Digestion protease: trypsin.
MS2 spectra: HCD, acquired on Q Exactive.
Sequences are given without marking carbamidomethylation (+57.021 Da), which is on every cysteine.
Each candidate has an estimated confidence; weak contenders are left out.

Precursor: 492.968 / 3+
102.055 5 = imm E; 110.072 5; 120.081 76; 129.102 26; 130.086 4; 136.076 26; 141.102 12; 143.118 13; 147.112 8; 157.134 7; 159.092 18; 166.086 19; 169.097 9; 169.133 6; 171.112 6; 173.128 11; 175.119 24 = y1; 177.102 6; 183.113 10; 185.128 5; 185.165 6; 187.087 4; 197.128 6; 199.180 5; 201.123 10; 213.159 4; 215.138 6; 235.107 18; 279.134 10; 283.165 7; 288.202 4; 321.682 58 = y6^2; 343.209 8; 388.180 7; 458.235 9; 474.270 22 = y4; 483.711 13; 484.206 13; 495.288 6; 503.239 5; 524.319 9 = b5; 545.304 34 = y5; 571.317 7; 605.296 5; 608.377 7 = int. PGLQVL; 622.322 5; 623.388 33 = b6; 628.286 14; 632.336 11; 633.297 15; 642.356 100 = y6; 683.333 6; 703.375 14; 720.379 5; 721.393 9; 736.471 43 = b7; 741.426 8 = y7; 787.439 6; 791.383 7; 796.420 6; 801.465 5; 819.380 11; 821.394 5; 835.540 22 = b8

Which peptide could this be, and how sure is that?
1) KPGLQVLVPAGLER, 99%

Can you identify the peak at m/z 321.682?
The peak at m/z 321.682 belongs to y6^2, i.e. the last 6 residues (PAGLER), charge 2+.

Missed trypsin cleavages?
Missed cleavages: none.

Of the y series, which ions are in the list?
y1, y4, y5, y6 and y7.

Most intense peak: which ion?
The ion y6 gives the peak at m/z 642.356; it corresponds to the last 6 residues (PAGLER), charge 1+.